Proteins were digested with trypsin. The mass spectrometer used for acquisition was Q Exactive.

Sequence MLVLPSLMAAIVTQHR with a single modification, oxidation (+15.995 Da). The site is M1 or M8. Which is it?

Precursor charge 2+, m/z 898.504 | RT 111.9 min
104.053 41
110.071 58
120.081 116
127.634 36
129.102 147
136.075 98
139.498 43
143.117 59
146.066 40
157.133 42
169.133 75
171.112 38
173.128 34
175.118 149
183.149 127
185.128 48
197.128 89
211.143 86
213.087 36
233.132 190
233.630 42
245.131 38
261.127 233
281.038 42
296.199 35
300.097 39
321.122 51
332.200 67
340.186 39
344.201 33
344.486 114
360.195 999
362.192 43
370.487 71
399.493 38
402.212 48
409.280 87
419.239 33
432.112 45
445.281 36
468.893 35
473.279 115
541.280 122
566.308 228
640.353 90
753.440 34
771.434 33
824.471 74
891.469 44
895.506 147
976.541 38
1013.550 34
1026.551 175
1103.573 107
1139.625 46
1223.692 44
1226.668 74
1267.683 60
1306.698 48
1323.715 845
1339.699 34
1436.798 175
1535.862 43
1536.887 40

Looking at b2 at 261.127, b3 at 360.195 and y12 at 1323.715, the match is with M1, not with M8. It is on M1, making the peptide M[Oxidation]LVLPSLMAAIVTQHR.

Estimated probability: 0.99
Marked peaks: {"immonium M": 104.05, "immonium H": 110.07, "int. AI-CO": 157.13, "y1": 175.12, "int. LP-CO": 183.15, "int. AI": 185.13, "b2-CH4SO": 197.13, "int. LP": 211.14, "a2": 233.13, "int. LM": 245.13, "b2": 261.13, "a3": 332.20, "b3": 360.20, "b4-CH4SO": 409.28, "a4": 445.28, "b4": 473.28, "y4": 541.28, "y5": 640.35, "y6": 753.44, "y7": 824.47, "y8": 895.51, "y9": 1026.55, "y10": 1139.63, "y11": 1226.67, "y12-NH3": 1306.70, "y12": 1323.72, "y13": 1436.80, "y14": 1535.86}